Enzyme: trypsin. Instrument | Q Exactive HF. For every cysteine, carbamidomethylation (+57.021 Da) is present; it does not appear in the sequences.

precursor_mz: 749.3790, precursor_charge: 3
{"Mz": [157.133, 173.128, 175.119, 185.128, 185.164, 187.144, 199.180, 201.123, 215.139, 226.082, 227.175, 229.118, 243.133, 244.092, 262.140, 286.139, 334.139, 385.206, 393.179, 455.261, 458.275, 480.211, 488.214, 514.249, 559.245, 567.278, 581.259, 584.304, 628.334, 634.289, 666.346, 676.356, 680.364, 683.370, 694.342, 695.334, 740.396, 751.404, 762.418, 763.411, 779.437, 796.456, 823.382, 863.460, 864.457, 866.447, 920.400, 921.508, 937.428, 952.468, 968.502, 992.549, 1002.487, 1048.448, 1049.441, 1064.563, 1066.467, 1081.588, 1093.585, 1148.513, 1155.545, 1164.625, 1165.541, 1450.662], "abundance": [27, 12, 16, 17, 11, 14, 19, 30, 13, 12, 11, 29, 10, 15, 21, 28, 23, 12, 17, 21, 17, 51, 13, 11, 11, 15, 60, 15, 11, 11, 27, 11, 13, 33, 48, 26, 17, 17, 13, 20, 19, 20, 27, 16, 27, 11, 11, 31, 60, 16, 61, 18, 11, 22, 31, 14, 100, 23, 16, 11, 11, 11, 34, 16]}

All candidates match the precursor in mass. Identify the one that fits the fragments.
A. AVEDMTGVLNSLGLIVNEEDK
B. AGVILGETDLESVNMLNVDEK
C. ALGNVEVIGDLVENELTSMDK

ALGNVEVIGDLVENELTSMDK, candidate C. Ion matches (b and y): 1 for A, 0 for B and 17 for C.

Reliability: very high, 99%
Matched peaks: 157.133 = a2; 185.128 = b2; 187.144 = internal LT-CO; 201.123 = internal VE-CO; 215.139 = internal LT; 226.082 = internal EN-H2O; 229.118 = internal VE; 243.133 = internal EL; 244.092 = internal EN; 262.140 = y2; 286.139 = internal IGD; 385.206 = internal VIGD; 393.179 = y3; 455.261 = b5; 480.211 = y4; 567.278 = b6-NH3; 581.259 = y5; 584.304 = b6; 666.346 = b7-NH3; 683.370 = b7; 694.342 = y6; 796.456 = b8; 823.382 = y7; 920.400 = y8-NH3; 937.428 = y8; 968.502 = b10; 1049.441 = y9-NH3; 1064.563 = b11-NH3; 1066.467 = y9; 1081.588 = b11; 1148.513 = y10-NH3; 1165.541 = y10; 1450.662 = y13